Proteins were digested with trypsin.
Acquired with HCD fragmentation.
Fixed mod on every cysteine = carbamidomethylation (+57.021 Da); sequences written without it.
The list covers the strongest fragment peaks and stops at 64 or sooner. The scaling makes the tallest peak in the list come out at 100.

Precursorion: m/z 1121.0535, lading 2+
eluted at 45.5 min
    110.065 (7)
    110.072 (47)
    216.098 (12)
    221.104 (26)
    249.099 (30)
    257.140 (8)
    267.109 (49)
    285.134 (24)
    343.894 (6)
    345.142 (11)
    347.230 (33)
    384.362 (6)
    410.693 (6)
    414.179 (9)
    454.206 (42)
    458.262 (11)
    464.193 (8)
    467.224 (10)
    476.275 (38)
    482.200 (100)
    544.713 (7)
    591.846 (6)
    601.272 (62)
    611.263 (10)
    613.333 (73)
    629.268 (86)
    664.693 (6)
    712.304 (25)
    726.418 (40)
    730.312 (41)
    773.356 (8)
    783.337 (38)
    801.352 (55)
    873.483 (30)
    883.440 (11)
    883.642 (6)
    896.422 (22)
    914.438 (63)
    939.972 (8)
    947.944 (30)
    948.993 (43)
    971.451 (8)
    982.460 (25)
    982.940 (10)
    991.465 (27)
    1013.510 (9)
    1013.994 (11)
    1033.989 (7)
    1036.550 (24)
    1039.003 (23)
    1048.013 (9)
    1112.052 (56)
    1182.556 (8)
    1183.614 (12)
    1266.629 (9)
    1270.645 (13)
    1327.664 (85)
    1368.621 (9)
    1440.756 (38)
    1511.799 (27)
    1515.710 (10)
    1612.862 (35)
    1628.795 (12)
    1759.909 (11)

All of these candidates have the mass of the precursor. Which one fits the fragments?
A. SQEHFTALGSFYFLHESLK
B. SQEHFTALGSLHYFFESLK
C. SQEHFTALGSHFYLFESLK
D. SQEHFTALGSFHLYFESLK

Best fit: A
The matched b and y ions number 29 for A, 22 for B, 22 for C and 23 for D.

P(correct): 0.99
Explained peaks:
110.072 immonium H
216.098 b2
249.099 internal-EH-H2O
257.140 internal-HF-CO
267.109 internal-EH
285.134 internal-HF
345.142 b3
347.230 y3
414.179 internal-EHF
454.206 a4
458.262 y4-H2O
464.193 b4-H2O
467.224 internal-LHES
476.275 y4
482.200 b4
601.272 a5
611.263 b5-H2O
613.333 y5
629.268 b5
712.304 b6-H2O
726.418 y6
730.312 b6
773.356 a7
783.337 b7-H2O
801.352 b7
873.483 y7
896.422 b8-H2O
914.438 b8
939.972 y16-H2O++
947.944 b16++
948.993 y16++
971.451 b9
982.460 b17-H2O++
982.940 b17-NH3++
991.465 b17++
1013.510 y17++
1036.550 y8
1039.003 b18-H2O++
1048.013 b18++
1112.052 precursor-H2O++
1183.614 y9
1270.645 y10
1327.664 y11
1368.621 b12
1440.756 y12
1511.799 y13
1515.710 b13
1612.862 y14
1628.795 b14
1759.909 y15